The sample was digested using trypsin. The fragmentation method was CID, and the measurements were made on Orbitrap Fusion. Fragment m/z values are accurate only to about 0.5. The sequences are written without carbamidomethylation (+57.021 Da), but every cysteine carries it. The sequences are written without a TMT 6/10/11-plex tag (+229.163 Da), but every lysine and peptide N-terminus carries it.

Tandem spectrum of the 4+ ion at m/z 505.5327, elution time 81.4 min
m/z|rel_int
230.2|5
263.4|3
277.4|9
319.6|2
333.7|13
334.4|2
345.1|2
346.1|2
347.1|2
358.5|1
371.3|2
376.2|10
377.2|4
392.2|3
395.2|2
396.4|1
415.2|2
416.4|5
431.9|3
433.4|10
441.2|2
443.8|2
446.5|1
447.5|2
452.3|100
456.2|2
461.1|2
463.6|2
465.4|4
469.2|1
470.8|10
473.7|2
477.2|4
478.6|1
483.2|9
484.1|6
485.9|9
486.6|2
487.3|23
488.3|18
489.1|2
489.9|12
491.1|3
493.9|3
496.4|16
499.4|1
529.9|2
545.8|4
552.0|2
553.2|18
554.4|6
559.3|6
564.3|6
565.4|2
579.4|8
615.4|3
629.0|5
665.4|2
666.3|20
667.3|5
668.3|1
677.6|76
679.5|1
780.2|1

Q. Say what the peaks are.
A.
y1 +K: 376.2
y2 +G: 433.4
y3 +M: 564.3
y8^2: 579.4
y9^2 +V: 629.0
y10^2 +P: 677.6
y10^3: 452.3
y11^3 +I: 489.9
b3 +DAH: 553.2
b3^2: 277.4
b4 +I: 666.3
b4^2: 333.7
b8^2: 545.8
y1 isotope: 377.2
b3 isotope: 554.4
y3 isotope: 565.4
b4 isotope: 667.3

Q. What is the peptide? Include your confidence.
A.
#1 DAHIPVVEEHVMGK (high, 99%)